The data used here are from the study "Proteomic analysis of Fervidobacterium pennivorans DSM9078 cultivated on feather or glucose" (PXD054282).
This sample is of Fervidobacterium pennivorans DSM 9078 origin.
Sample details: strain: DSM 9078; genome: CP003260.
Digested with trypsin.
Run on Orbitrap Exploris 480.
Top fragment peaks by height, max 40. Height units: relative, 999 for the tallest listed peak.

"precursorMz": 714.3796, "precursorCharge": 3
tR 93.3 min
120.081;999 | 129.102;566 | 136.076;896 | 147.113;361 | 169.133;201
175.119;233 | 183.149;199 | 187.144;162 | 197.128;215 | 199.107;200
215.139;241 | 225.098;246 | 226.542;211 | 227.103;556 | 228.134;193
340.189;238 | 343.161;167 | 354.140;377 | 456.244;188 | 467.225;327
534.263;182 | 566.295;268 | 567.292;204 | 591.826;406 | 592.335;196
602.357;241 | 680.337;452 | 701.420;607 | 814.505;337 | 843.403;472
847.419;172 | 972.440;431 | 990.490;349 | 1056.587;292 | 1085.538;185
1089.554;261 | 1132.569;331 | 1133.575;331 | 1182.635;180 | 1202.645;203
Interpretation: SHEIVNYELNQIVENIVK
Confidence: firm
Share of listed intensity explained: 50%
Bond coverage: 12 of 17
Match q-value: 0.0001
Protein's organism: Fervidobacterium pennivorans
Order not shown by the fragments: S1-H2, N10-Q11, E14-V17
Marked peaks:
120.081;999 [?] | 129.102;566 [y1-H2O+] | 136.076;896 [Imm-Y] | 147.113;361 [y1+] | 169.133;201 [?]
175.119;233 [?] | 183.149;199 [?] | 187.144;162 [?] | 197.128;215 [?] | 199.107;200 [?]
215.139;241 [?] | 225.098;246 [b2+] | 226.542;211 [?] | 227.103;556 [?] | 228.134;193 [int LN]
340.189;238 [?] | 343.161;167 [int VEN] | 354.140;377 [b3+] | 456.244;188 [int EIVN] | 467.225;327 [b4+]
534.263;182 [b9-H2O++] | 566.295;268 [b5+] | 567.292;204 [?] | 591.826;406 [?] | 592.335;196 [?]
602.357;241 [y5+] | 680.337;452 [b6+] | 701.420;607 [y6+] | 814.505;337 [y7+] | 843.403;472 [b7+]
847.419;172 [?] | 972.440;431 [b8+] | 990.490;349 [?] | 1056.587;292 [?] | 1085.538;185 [b9+]
1089.554;261 [?] | 1132.569;331 [?] | 1133.575;331 [?] | 1182.635;180 [?] | 1202.645;203 [?]